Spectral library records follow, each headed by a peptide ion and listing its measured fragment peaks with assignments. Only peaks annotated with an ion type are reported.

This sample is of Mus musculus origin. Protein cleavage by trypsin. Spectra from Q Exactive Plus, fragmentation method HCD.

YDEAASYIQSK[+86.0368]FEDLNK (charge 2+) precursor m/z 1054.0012
120.081 (int. 9) [F immonium]
129.102 (int. 19) [y1-H2O]
136.076 (int. 100) [Y immonium]
147.113 (int. 15) [y1]
201.088 (int. 16) [internal EA]
242.152 (int. 7) [internal IQ]
244.129 (int. 7) [y2-NH3]
245.077 (int. 45) [internal DE]
251.103 (int. 48) [a2]
261.156 (int. 36) [y2]
272.125 (int. 9) [internal EAA]
277.119 (int. 12) [internal FE]
279.098 (int. 79) [b2]
298.103 (int. 10) [internal DEA-H2O]
302.171 (int. 15) [internal SK[+86.0368]]
304.129 (int. 10) [internal ASY-H2O]
316.115 (int. 64) [internal DEA]
322.141 (int. 8) [internal ASY]
362.209 (int. 7) [internal K[+86.0368]F]
374.241 (int. 16) [y3]
380.146 (int. 8) [a3]
387.154 (int. 16) [internal DEAA]
392.144 (int. 17) [internal FED]
408.141 (int. 51) [b3]
412.221 (int. 7) [internal QSK[+86.0368]-H2O]
430.229 (int. 8) [internal QSK[+86.0368]]
479.178 (int. 20) [b4]
489.267 (int. 32) [y4]
606.282 (int. 11) [internal K[+86.0368]FED]
618.312 (int. 25) [y5]
619.242 (int. 9) [b6-H2O]
765.382 (int. 41) [y6]
979.513 (int. 17) [y7]
1048.527 (int. 9) [y8-H2O]
1066.549 (int. 34) [y8]
1176.586 (int. 9) [y9-H2O]
1177.586 (int. 26) [y9-NH3]
1194.613 (int. 25) [y9]
1307.692 (int. 24) [y10]
1470.764 (int. 9) [y11]
1557.780 (int. 13) [y12]
Probability correct: 90%